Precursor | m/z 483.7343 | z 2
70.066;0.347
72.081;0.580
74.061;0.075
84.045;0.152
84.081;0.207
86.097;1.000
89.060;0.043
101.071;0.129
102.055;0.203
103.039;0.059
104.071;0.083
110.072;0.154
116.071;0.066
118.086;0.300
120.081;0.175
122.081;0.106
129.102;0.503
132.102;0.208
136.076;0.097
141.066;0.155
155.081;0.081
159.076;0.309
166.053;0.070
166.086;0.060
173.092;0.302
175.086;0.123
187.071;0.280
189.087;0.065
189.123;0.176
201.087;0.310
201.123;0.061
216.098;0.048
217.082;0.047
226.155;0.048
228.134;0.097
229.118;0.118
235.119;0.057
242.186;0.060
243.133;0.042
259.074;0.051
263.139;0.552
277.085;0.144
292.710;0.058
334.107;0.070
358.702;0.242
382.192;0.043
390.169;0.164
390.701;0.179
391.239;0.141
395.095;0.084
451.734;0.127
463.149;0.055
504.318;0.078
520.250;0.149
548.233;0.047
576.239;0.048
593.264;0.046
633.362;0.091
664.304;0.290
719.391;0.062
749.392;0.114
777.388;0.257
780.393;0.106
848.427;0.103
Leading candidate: GEM(ox)ELKPF
Estimated probability: 0.99
PTMs: oxidation on M3 | Formula: C43H67N9O14S | Precursor mass error: +1.3 ppm | Share of listed intensity explained: 44% | Bonds covered: 6 of 7 | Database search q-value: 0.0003 | Source protein: DNA topoisomerase 2-alpha (TOP2A, P11388) | Position in protein: 202-209 | Organism: Homo sapiens | Observed mass: 965.454 Da | Stretches of unproven order: G1-E2
Matched peaks:
* 166.09 = y1
* 263.14 = y2
* 504.32 = y4
* 633.36 = y5
* 780.39 = y6
* 390.70 = y6²⁺
* 187.07 = b2
* 334.11 = b3
* 463.15 = b4
* 576.24 = b5
* 358.70 = y6-CH4SO²⁺
* 382.19 = y6-NH3²⁺
* 159.08 = a2
* 451.73 = parent-CH4SO²⁺
* 390.17 = int M(ox)EL
* 70.07 = immonium P
* 84.05 = immonium E-H2O
* 84.08 = immonium K-NH3
* 86.10 = immonium L/I
* 102.06 = immonium E
* 120.08 = immonium F

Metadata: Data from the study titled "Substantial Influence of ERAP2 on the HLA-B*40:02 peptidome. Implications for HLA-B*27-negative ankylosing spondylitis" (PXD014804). The sample originates from Homo sapiens. HLA class I peptides immunopurified from 1x10^9 cells with W6/32 antibody, eluted with 1% TFA, 5 kDa filtered; Reprosil C18-Aqua capillary column, 180 min 7-40% acetonitrile gradient, Q Exactive Plus data-dependent MS/MS. Recorded for this sample: strain: HMy2.C1R transfected with HLA-B*40:02; material: B lymphoblastoid cells; extract: HLA class I-bound peptides (W6/32 immunoaffinity, acid elution). The peptides went into the measurement without being digested by a protease. The method of fragmentation was HCD.